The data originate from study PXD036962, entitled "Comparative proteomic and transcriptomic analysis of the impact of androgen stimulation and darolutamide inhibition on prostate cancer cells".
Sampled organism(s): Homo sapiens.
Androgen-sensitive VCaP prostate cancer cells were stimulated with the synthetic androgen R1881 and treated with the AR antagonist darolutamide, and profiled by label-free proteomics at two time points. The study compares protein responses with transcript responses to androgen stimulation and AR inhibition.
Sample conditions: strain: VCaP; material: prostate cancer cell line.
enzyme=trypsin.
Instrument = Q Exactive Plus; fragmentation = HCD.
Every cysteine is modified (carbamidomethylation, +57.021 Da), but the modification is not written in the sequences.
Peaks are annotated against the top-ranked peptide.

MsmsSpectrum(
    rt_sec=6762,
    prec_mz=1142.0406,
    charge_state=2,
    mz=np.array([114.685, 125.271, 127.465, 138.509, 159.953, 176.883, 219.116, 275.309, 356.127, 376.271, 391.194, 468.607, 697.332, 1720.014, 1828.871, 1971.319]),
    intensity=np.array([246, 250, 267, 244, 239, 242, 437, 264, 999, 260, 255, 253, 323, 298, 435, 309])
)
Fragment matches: {"697.332": "y5+", "1828.871": "y16+", "356.127": "b3+"}
ID: (pyro)-QPM(ox)VPESLADYITAAYVEMR (prob. 0.60)
Observed mass: 2282.067 Da